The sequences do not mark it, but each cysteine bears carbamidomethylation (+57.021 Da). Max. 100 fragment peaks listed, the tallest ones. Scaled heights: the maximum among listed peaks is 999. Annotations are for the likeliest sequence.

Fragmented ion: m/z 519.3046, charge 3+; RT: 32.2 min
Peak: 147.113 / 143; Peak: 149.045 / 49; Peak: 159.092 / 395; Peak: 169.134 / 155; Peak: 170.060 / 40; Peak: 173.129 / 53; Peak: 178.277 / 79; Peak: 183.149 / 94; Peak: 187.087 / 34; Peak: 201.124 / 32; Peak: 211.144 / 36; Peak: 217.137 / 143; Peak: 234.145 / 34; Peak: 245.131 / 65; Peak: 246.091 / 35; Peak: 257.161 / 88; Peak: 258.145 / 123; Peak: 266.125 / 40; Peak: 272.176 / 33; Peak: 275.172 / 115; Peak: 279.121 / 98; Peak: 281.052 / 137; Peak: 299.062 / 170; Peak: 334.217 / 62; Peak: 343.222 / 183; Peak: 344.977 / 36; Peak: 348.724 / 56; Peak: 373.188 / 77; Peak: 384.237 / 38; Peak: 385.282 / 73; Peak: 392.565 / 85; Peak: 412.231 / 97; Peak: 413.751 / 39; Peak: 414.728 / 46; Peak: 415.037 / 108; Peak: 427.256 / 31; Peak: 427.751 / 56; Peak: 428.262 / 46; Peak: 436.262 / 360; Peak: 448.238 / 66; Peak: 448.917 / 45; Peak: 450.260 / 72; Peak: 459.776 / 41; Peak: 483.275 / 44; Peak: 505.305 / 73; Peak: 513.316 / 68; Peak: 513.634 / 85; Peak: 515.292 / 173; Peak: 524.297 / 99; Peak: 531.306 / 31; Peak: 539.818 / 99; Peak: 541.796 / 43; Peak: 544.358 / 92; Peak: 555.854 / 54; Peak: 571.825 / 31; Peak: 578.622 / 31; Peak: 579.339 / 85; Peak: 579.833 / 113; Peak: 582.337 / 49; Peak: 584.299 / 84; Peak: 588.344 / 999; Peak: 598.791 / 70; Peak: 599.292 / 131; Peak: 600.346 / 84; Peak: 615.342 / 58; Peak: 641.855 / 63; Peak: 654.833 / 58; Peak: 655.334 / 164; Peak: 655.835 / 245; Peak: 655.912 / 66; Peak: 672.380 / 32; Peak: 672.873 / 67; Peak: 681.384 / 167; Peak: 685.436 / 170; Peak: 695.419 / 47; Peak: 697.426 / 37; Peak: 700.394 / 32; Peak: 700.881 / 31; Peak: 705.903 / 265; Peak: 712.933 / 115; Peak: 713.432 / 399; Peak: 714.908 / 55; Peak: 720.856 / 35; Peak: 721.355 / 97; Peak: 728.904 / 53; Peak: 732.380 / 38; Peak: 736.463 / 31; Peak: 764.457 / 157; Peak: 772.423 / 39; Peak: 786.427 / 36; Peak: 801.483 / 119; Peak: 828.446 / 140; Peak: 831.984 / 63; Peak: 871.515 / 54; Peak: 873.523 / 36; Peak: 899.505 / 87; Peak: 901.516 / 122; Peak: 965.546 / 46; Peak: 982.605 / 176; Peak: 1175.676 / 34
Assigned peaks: 147.113 [y1], 544.358 [y4], 982.605 [y8], 555.854 [y9^2], 655.912 [y11^2], 712.933 [y12^2], 246.091 [b2], 513.634 [parent-NH3^3]
Best hit: MNSIKPDLIQLRK (prob. 0.90)
Molecular formula: C68H122N20O19S; Theoretical neutral mass: 1554.8916 Da; Bond coverage: 6 of 12; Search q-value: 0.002; Precursor neutral mass: 1554.892 Da

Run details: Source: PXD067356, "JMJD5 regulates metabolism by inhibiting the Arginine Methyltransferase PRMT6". Organisms in this study: Homo sapiens and Mus musculus. The sample: genotype: JMJD5 catalytically dead mutant. Digestion of the proteins employed trypsin. How were the spectra acquired? On Orbitrap Fusion Lumos, using HCD.